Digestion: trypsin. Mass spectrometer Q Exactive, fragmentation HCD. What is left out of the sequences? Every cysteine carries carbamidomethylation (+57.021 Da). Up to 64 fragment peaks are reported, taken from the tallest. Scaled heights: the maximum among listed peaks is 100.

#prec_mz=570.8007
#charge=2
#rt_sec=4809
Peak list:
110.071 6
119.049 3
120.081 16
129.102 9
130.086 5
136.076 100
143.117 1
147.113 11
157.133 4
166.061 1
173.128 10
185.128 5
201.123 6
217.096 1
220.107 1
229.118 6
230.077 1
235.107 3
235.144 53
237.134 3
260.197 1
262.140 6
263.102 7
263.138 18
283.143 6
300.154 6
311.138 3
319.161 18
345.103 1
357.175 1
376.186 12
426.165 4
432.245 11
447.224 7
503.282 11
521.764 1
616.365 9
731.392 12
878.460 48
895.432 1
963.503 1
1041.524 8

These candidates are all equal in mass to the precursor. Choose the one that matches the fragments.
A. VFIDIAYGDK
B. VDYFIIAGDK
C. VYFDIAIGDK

Selected: C, VYFDIAIGDK. How many b and y ions match? 4 for A, 6 for B and 10 for C.

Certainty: confident, 99%
Fragment ions:
m/z 120.081: immonium F
m/z 129.102: y1-H2O
m/z 130.086: y1-NH3
m/z 136.076: immonium Y
m/z 147.113: y1
m/z 157.133: int(IA-CO)
m/z 185.128: int(IA)
m/z 201.123: int(DI-CO)
m/z 229.118: int(DI)
m/z 235.107: int(FD-CO)
m/z 235.144: a2
m/z 262.140: y2
m/z 263.102: int(FD)
m/z 263.138: b2
m/z 283.143: int(YF-CO)
m/z 300.154: int(DIA)
m/z 311.138: int(YF)
m/z 319.161: y3
m/z 357.175: int(AIGD)
m/z 376.186: int(FDI)
m/z 426.165: int(YFD)
m/z 432.245: y4
m/z 447.224: int(FDIA)
m/z 503.282: y5
m/z 616.365: y6
m/z 731.392: y7
m/z 878.460: y8
m/z 1041.524: y9